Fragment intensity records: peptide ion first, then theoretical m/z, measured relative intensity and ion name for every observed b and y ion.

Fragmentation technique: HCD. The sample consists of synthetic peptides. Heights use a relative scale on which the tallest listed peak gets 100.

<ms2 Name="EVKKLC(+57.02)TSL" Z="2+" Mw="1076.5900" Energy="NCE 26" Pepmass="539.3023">
<mz>132.102 219.134 229.118 320.182 357.213 379.715 425.247 430.239 473.755 474.781 480.212 485.308 593.296 598.392 721.391 758.423 849.486 859.471 946.503</mz>
<intensity>16 53 23 20 4 4 52 5 54 94 21 8 10 13 53 18 100 18 11</intensity>
<label>"y1" "y2" "b2" "y3" "b3" "b6²⁺" "y7²⁺" "b7²⁺" "b8²⁺" "y8²⁺" "y4" "b4" "y5" "b5" "y6" "b6" "y7" "b7" "b8"</label>
</ms2>

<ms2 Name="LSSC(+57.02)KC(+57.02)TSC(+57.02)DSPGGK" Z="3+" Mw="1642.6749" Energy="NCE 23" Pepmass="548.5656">
<mz>201.123 358.208 360.653 404.169 419.183 445.241 454.693 462.699 542.715 560.267 598.755 600.228 678.771 720.298 722.287 765.803 807.330 837.359 908.378</mz>
<intensity>21 3 4 3 3 5 1 4 2 8 5 3 9 13 100 64 6 1 1</intensity>
<label>"b2" "y4" "y7²⁺" "y8²⁺" "b7²⁺" "y5" "y9²⁺" "b8²⁺" "b9²⁺" "y6" "y11²⁺" "b10²⁺" "y12²⁺" "y7" "y13²⁺" "y14²⁺" "y8" "b7" "y9"</label>
</ms2>

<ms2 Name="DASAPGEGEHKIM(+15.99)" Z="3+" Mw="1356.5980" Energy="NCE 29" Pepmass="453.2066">
<mz>166.053 187.071 274.103 279.137 407.232 458.713 507.240 542.758 544.291 586.274 730.355 916.419 1013.472</mz>
<intensity>19 14 5 3 3 5 100 12 4 17 3 2 2</intensity>
<label>"y1" "b2" "b3" "y2" "y3" "y8²⁺" "y9²⁺" "y10²⁺" "y4" "y11²⁺" "y6" "y8" "y9"</label>
</ms2>

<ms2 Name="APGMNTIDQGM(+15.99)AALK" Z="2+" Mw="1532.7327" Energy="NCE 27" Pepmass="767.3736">
<mz>147.113 169.097 226.119 260.197 331.234 357.159 402.271 471.202 572.250 606.328 685.334 731.855 734.387 800.361 849.413 962.498 1063.545 1177.588 1365.650</mz>
<intensity>26 17 17 23 8 20 8 8 6 20 7 100 33 25 67 28 34 32 24</intensity>
<label>"y1" "b2" "b3" "y2" "y3" "b4" "y4" "b5" "b6" "y6" "b7" "y14²⁺" "y7" "b8" "y8" "y9" "y10" "y11" "y13"</label>
</ms2>

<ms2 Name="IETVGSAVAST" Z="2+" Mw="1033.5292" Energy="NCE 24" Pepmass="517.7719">
<mz>120.066 207.098 243.134 278.135 344.182 377.203 443.250 448.240 500.271 587.304 592.294 658.341 691.362 757.409 792.410 828.446 915.478</mz>
<intensity>52 87 100 16 27 7 6 10 30 7 8 27 6 39 15 17 4</intensity>
<label>"y1" "y2" "b2" "y3" "b3" "y4" "b4" "y5" "b5" "b6" "y7" "b7" "y8" "b8" "y9" "b9" "b10"</label>
</ms2>

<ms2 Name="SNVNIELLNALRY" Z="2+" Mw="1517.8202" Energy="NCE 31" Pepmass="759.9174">
<mz>202.082 301.151 338.182 415.194 451.266 522.303 528.278 636.346 657.320 749.430 770.404 862.515 883.488 991.557 1068.568 1104.641 1218.684 1317.753</mz>
<intensity>95 29 16 30 10 13 20 43 6 42 3 46 2 100 2 31 51 8</intensity>
<label>"b2" "b3" "y2" "b4" "y3" "y4" "b5" "y5" "b6" "y6" "b7" "y7" "b8" "y8" "b10" "y9" "y10" "y11"</label>
</ms2>

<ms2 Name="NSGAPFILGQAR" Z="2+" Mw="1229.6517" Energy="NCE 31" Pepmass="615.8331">
<mz>175.119 202.082 246.156 259.104 330.141 374.215 431.236 451.266 544.320 657.404 804.473 901.525 972.562 1029.584</mz>
<intensity>4 35 2 38 13 1 16 18 19 15 9 100 4 11</intensity>
<label>"y1" "b2" "y2" "b3" "b4" "y3" "y4" "y8²⁺" "y5" "y6" "y7" "y8" "y9" "y10"</label>
</ms2>

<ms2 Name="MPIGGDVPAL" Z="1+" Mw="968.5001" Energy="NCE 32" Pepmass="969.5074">
<mz>203.139 229.101 300.192 342.185 399.206 399.260 456.228 571.254 670.323</mz>
<intensity>3 11 59 32 10 7 5 100 60</intensity>
<label>"y2" "b2" "y3" "b3" "b4" "y4" "b5" "b6" "b7"</label>
</ms2>